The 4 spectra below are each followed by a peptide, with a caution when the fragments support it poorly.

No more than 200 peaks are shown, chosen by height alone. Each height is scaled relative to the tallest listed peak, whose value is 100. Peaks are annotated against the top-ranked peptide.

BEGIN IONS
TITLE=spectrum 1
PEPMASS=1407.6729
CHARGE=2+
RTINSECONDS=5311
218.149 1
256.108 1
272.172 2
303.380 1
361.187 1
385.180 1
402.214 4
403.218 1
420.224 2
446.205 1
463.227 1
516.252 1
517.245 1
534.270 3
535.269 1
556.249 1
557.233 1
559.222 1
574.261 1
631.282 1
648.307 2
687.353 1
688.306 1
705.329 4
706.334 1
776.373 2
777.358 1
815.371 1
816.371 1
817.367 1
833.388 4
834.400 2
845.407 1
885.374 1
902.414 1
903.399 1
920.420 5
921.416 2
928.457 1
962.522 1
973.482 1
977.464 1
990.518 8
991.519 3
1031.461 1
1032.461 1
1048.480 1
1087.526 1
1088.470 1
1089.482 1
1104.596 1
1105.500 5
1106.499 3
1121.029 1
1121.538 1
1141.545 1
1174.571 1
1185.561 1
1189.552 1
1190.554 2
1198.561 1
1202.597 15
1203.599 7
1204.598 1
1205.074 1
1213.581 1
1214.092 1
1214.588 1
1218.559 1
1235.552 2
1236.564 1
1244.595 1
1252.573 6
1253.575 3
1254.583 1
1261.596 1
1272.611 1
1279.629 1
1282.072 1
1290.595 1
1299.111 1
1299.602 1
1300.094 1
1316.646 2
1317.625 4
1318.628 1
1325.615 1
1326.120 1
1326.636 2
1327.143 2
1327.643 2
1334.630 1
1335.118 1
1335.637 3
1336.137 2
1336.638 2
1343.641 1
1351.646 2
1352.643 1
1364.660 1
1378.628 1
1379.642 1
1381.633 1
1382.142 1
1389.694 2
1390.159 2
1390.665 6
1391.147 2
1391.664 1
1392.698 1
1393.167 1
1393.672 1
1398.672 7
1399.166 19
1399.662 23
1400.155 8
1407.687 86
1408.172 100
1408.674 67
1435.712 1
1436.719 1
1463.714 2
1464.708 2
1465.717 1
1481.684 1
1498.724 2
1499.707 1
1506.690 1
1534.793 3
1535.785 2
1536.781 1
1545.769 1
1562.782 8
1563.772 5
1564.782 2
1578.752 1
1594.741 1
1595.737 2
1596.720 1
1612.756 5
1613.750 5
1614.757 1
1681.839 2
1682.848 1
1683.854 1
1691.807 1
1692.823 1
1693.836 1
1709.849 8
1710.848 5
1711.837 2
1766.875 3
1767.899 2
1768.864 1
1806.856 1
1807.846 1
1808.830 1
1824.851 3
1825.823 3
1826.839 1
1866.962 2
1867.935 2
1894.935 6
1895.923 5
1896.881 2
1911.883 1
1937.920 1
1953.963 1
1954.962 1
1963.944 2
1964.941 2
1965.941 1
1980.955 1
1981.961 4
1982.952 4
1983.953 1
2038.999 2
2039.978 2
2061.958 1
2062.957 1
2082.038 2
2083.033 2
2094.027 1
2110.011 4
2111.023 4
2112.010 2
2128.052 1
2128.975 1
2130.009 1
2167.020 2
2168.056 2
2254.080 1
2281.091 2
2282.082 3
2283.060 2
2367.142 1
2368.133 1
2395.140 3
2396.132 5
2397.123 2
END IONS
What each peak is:
y2	218.149
y3	420.224
y4	534.270
y5	648.307
y6	705.329
y7	776.373
y8	833.388
y9	920.420
y10	1048.480
y11	1105.500
y12	1252.573
y13	1351.646
y14	1498.724
y15	1612.756
y17	1824.851
y18	1980.955
y20(2+)	1121.029
y22(2+)	1213.581
y24(2+)	1335.637
b5	446.205
b6	574.261
b7	687.353
b9	990.518
b11	1202.597
b12	1316.646
b13	1463.714
b14	1562.782
b15	1709.849
b16	1766.875
b17	1894.935
b18	1981.961
b19	2038.999
b20	2110.011
b21	2167.020
b22	2281.091
b23	2395.140
b24(2+)	1299.111
b25(2+)	1334.630
y3-H2O	402.214
y4-NH3	517.245
y5-NH3	631.282
y6-NH3	688.306
y8-NH3	816.371
y9-H2O	902.414
y9-NH3	903.399
y10-NH3	1031.461
y11-NH3	1088.470
y12-NH3	1235.552
y14-NH3	1481.684
y15-H2O	1594.741
y15-NH3	1595.737
y17-H2O	1806.856
y22-NH3(2+)	1205.074
y24-H2O(2+)	1326.636
b6-H2O	556.249
b6-NH3	557.233
b9-NH3	973.482
b11-NH3	1185.561
b14-NH3	1545.769
b15-H2O	1691.807
b15-NH3	1692.823
b18-H2O	1963.944
b23-NH3(2+)	1189.552
b24-NH3(2+)	1290.595
b25-H2O(2+)	1325.615
a9	962.522
a13	1435.712
a14	1534.793
a18	1953.963
a20	2082.038
a23	2367.142
p-H2O(2+)	1398.672
p-NH3(2+)	1399.166
internal NFV	361.187
y3-H2O 13C	403.218
y4 13C	535.269
y6 13C	706.334
y9 13C	921.416
b9 13C	991.519
y10-NH3 13C	1032.461
y11-NH3 13C	1089.482
y11 13C	1106.499
y20(2+) 13C	1121.538
b11 13C	1203.599
b11 13C2	1204.598
y22(2+) 13C	1214.092
y22(2+) 13C2	1214.588
y12-NH3 13C	1236.564
y12 13C	1253.575
y12 13C2	1254.583
b24(2+) 13C	1299.602
b24(2+) 13C2	1300.094
b25-H2O(2+) 13C	1326.120
y24-H2O(2+) 13C	1327.143
y24-H2O(2+) 13C2	1327.643
y24(2+) 13C	1336.137
y24(2+) 13C2	1336.638
y13 13C	1352.643
p-NH3(2+) 13C	1399.662
p-NH3(2+) 13C2	1400.155
a13 13C	1436.719
b13 13C	1464.708
b13 13C2	1465.717
a14 13C	1535.785
a14 13C2	1536.781
b14 13C	1563.772
b14 13C2	1564.782
y15 13C	1613.750
y15 13C2	1614.757
b15-NH3 13C	1693.836
b15 13C	1710.848
b15 13C2	1711.837
b17 13C	1895.923
a18 13C	1954.962
b18-H2O 13C	1964.941
b18-H2O 13C2	1965.941
b18 13C	1982.952
b18 13C2	1983.953
a20 13C	2083.033
b20 13C	2111.023
b20 13C2	2112.010
b22 13C	2282.082
a23 13C	2368.133
b23 13C	2396.132
b23 13C2	2397.123
Candidate: SGPFGQIFRPDNFVFGQSGAGNNW[+15.9949]AK (prob. 0.90)

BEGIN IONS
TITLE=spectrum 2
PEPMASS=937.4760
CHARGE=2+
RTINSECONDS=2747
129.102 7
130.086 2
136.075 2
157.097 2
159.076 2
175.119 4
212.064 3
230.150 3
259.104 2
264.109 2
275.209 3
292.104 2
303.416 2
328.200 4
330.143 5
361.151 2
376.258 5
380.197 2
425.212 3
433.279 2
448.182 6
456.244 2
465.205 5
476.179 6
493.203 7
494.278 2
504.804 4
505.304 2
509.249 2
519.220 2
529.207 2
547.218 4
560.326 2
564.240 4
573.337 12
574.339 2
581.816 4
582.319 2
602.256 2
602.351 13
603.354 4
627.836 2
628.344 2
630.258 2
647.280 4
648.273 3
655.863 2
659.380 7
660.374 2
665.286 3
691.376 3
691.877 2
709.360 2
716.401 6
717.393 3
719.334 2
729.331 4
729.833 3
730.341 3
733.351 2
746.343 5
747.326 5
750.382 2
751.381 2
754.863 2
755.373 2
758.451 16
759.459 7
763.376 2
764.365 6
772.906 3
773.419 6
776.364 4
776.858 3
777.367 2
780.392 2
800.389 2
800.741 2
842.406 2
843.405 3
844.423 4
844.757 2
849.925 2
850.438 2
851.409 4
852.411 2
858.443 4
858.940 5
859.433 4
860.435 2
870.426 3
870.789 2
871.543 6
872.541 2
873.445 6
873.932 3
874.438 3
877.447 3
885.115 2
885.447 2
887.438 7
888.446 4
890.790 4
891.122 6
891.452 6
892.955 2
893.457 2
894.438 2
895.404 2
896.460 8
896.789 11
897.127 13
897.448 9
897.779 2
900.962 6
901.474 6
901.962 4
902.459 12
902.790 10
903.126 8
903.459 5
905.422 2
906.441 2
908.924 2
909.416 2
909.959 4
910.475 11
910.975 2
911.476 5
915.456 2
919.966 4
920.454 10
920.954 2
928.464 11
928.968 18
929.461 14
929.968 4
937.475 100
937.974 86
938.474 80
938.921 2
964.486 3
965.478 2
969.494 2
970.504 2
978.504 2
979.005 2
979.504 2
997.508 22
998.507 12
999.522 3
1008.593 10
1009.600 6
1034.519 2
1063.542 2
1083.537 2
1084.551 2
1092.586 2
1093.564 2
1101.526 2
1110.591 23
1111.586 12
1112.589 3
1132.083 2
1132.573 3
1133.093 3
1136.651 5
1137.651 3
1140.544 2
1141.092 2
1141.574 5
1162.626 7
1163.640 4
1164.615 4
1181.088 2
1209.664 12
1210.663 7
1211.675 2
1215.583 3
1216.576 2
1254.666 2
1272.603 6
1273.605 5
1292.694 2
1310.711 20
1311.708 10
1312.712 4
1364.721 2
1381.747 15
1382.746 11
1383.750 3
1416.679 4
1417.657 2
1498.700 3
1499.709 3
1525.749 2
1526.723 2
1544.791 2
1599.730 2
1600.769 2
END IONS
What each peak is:
y2	275.209
y3	376.258
y5	602.351
y6	716.401
y7	910.475
y8	997.508
y9	1110.591
y10	1209.664
y11	1310.711
y11(2+)	655.863
y12	1381.747
y12(2+)	691.376
y13	1544.791
y13(2+)	772.906
y15(2+)	858.443
b2	159.076
b4	330.143
b5	493.203
b6	564.240
b7	665.286
b8	764.365
b9	877.447
b10	964.486
b12	1272.603
b14	1498.700
b15	1599.730
b15(2+)	800.389
y1-H2O	129.102
y1-NH3	130.086
y7-NH3	893.457
y9-H2O	1092.586
y9-NH3	1093.564
y11-H2O	1292.694
y12-NH3	1364.721
y15-NH3(2+)	849.925
y16-H2O(2+)	892.955
b5-NH3	476.179
b6-NH3	547.218
b7-H2O	647.280
b7-NH3	648.273
b8-H2O	746.343
b8-NH3	747.326
b11-H2O	1140.544
p-H2O(2+)	928.464
p-NH3(2+)	928.968
p(2+)	937.475
internal TK	230.150
internal SGN	259.104
internal PETK	456.244
internal ISH[+57.0215]N	509.249
Imm-Y	136.075
y5 13C	603.354
y12(2+) 13C	691.877
y15(2+) 13C	858.940
y7 13C	911.476
p-NH3(2+) 13C	929.461
p-NH3(2+) 13C2	929.968
p(2+) 13C	937.974
p(2+) 13C2	938.474
y8 13C	998.507
y9 13C	1111.586
y9 13C2	1112.589
y10 13C	1210.663
y10 13C2	1211.675
b12 13C	1273.605
y11 13C	1311.708
y11 13C2	1312.712
y12 13C	1382.746
y12 13C2	1383.750
b14 13C	1499.709
Candidate: ASGNYATVISH[+57.0215]NPETKK (prob. 0.65); alternatively ASGNYATVISHNPE[+57.0215]TKK (prob. 0.05)
The fragments leave the site open.

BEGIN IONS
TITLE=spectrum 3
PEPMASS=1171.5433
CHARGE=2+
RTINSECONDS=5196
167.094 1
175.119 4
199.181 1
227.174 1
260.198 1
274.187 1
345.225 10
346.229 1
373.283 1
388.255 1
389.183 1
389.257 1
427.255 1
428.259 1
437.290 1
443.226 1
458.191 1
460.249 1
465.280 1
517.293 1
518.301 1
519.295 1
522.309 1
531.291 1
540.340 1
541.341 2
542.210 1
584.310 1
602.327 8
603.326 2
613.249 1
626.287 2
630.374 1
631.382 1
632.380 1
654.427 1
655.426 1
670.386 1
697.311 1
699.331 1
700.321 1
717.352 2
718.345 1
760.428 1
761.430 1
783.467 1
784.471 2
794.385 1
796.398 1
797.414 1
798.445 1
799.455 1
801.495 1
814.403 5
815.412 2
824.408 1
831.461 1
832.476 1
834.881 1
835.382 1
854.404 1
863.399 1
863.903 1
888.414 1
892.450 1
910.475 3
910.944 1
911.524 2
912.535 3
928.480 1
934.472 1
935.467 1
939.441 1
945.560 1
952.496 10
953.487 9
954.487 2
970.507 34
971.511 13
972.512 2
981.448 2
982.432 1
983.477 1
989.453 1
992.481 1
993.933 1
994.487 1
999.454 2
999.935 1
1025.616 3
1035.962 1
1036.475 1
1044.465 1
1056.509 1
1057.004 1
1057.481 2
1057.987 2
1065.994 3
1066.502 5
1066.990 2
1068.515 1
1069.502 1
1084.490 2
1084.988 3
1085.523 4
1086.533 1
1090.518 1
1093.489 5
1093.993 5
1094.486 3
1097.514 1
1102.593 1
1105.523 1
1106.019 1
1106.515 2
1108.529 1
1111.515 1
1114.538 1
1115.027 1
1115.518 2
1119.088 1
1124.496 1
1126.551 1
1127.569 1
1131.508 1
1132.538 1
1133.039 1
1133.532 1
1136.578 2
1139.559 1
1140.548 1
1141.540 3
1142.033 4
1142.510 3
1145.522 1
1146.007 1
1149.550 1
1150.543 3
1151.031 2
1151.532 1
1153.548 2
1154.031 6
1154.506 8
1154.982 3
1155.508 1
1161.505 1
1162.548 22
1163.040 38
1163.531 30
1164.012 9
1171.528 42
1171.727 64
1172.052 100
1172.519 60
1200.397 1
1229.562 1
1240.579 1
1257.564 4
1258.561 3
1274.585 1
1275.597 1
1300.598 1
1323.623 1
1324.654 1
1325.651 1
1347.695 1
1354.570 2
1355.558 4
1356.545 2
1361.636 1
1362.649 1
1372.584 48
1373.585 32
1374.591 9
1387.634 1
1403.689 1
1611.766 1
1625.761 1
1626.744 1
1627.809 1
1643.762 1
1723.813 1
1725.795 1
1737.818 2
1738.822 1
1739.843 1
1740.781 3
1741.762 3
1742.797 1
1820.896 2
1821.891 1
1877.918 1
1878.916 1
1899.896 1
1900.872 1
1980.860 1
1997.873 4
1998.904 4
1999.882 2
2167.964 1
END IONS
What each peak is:
y1	175.119
y2	274.187
y3	345.225
y4	460.249
y5	531.291
y6	602.327
y7	717.352
y9	970.507
y10	1085.523
y12	1361.636
y14	1611.766
y19(2+)	1065.994
y20(2+)	1114.538
b9	981.448
b11	1257.564
b12	1372.584
b14	1625.761
b15	1740.781
b18	1997.873
b18(2+)	999.454
b20	2167.964
b20(2+)	1084.490
y4-NH3	443.226
y6-H2O	584.310
y7-H2O	699.331
y7-NH3	700.321
y9-H2O	952.496
y9-NH3	953.487
y10-NH3	1068.515
y15-NH3	1741.762
y19-H2O(2+)	1057.004
y19-NH3(2+)	1057.481
y20-H2O(2+)	1105.523
b12-H2O	1354.570
b12-NH3	1355.558
b18-NH3	1980.860
a11	1229.562
p-H2O(2+)	1162.548
p-NH3(2+)	1163.040
internal PRDAAD	626.287
y3 13C	346.229
y6 13C	603.326
y9-NH3 13C	954.487
y9 13C	971.511
y9 13C2	972.512
y19-NH3(2+) 13C	1057.987
y19(2+) 13C	1066.502
b20(2+) 13C	1084.988
y10 13C	1086.533
y20-H2O(2+) 13C	1106.019
y20-H2O(2+) 13C2	1106.515
b11 13C	1258.561
y12 13C	1362.649
b12 13C	1373.585
b12 13C2	1374.591
Candidate: NPPGFAFVEFEDPRDAADAVR and a sodium ion in place of a proton (+21.982 Da), position not fixed by the fragments (prob. 0.90)

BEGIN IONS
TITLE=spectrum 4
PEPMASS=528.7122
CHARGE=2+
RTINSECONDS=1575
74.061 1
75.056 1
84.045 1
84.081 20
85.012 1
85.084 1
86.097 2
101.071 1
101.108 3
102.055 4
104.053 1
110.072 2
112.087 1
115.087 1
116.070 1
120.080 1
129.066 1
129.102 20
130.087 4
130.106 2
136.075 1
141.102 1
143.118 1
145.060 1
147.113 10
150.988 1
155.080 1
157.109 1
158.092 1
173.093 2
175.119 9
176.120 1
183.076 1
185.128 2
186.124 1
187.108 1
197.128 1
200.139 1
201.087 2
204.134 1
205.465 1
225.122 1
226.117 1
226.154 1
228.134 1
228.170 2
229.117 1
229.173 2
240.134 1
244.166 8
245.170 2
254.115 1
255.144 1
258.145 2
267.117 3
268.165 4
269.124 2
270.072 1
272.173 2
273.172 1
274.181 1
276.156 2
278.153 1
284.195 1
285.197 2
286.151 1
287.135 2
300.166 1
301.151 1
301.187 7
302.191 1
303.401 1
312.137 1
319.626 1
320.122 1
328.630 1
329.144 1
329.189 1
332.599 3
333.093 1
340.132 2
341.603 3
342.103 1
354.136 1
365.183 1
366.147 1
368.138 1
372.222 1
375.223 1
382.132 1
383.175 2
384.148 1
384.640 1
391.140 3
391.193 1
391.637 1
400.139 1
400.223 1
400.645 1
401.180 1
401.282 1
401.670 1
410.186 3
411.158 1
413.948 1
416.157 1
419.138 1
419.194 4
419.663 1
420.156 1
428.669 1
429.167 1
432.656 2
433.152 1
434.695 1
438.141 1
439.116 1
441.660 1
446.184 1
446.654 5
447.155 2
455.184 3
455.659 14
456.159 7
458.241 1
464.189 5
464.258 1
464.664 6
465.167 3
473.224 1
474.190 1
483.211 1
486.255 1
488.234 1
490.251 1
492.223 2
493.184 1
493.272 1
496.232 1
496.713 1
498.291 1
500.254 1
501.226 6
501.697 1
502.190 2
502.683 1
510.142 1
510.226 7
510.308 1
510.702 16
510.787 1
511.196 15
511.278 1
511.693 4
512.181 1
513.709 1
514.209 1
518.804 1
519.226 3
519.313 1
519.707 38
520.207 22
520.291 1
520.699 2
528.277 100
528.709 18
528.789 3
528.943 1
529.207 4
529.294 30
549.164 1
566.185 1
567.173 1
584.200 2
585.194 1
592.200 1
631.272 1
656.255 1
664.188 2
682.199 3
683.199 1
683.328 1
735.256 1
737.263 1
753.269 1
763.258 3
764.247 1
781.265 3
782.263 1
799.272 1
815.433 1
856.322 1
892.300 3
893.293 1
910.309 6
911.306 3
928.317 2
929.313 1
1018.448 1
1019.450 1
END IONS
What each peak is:
y1	147.113
y2	276.156
y3	375.223
y4	490.251
y7(2+)	428.669
y8(2+)	464.189
b2	201.087
b4	439.116
b5	567.173
b6	682.199
b7	781.265
b8	910.309
y1-H2O	129.102
y1-NH3	130.087
y2-H2O	258.145
y4-NH3	473.224
y6-H2O(2+)	384.148
y6-NH3(2+)	384.640
y7-H2O(2+)	419.663
y7-NH3(2+)	420.156
y8-H2O(2+)	455.184
b2-H2O	183.076
b3-H2O	254.115
b5-H2O	549.164
b6-H2O	664.188
b7-H2O	763.258
b7-NH3	764.247
b8-H2O	892.300
a1	102.055
a2	173.093
a7	753.269
p-H2O(2+)	519.707
p(2+)	528.709
Imm-E-H2O	84.045
Imm-K-NH3	84.081
Imm-Q	101.071
Imm-K	101.108
Imm-K-NH3 13C	85.084
y1-H2O 13C	130.106
y7(2+) 13C	429.167
p-H2O(2+) 13C	520.207
p(2+) 13C	529.207
b6 13C	683.199
b7 13C	782.263
b8 13C	911.306
Candidate: EAAEQDVEK + a calcium ion in place of two protons (+37.947 Da) (site open) (prob. 0.90)

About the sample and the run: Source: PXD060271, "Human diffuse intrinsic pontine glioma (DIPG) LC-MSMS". Derived from Homo sapiens. Digestion: trypsin. MS/MS on Q Exactive HF, fragmentation by HCD.